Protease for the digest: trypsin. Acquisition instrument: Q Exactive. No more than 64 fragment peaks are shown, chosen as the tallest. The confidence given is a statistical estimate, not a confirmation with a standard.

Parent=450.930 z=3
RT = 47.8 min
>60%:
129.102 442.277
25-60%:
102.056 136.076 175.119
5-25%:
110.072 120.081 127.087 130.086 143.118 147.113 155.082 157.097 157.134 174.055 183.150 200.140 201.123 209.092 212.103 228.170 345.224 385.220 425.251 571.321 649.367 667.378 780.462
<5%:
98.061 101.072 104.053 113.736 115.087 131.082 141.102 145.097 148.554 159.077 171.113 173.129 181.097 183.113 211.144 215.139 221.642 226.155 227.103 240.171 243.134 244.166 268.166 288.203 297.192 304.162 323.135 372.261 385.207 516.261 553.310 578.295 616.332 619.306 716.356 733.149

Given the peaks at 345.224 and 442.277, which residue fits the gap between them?
Peak-to-peak difference 97.053; matches proline (P), residue mass 97.053.

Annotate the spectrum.
immonium E 102.06 | y1 175.12 | b2-NH3 211.14 | internal-GPG 212.10 | y4^2 221.64 | b2 228.17 | internal-PGI 268.17 | y2 288.20 | y3 345.22 | y4-NH3 425.25 | y4 442.28 | y5-H2O 553.31 | y5 571.32 | b7-H2O 649.37 | b7 667.38 | b8 780.46

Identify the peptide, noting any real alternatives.
VKVEGPGIEPGIR - 98%